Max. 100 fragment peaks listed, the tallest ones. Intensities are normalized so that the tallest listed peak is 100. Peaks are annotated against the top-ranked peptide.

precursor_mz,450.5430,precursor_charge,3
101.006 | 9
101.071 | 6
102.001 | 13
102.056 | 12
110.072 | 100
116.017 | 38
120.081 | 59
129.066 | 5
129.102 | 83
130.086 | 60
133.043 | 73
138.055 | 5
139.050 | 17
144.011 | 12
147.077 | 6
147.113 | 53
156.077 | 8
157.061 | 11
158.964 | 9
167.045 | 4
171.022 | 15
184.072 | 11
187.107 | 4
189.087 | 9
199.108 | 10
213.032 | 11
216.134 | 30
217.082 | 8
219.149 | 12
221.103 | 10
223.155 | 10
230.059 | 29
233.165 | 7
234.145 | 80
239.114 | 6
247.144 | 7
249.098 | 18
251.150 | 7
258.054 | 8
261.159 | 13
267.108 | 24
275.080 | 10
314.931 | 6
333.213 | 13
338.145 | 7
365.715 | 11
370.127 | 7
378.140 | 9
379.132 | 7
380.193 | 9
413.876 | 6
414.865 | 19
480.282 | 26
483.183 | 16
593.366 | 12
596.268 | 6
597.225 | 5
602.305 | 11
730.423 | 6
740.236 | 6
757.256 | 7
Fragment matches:
147.113 y(1)
234.145 y(2)
333.213 y(3)
480.282 y(4)
593.366 y(5)
730.423 y(6)
365.715 y(6)^2
275.080 b(2)
757.256 b(6)
379.132 b(6)^2
129.102 y(1)-H2O
130.086 y(1)-NH3
216.134 y(2)-H2O
258.054 b(2)-NH3
740.236 b(6)-NH3
370.127 b(6)-H2O^2
133.043 a(1)
187.107 internal VS
189.087 internal SE-CO
217.082 internal SE
219.149 internal FV-CO
223.155 internal HI-CO
233.165 internal IF-CO
239.114 internal EH-CO
247.144 internal FV
249.098 internal EH-H2O
251.150 internal HI
261.159 internal IF
267.108 internal EH
380.193 internal EHI
483.183 internal SEEH
102.056 immonium E
110.072 immonium H
120.081 immonium F
Call: C(+57.02)NSEEHIFVSK
Chance of being right: 99%
PTMs: carbamidomethylation on C1; Chemical formula: C57H88N16O20S; Theoretical neutral mass: 1348.6082 Da; Matched intensity: 73%; Backbone bonds with an ion: 7 of 10; Protein's organism: Rattus norvegicus

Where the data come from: The origin of the sample is Rattus norvegicus. The sample: method: nanoLC-MS/MS, data-dependent acquisition, label-free. The digest was prepared with trypsin.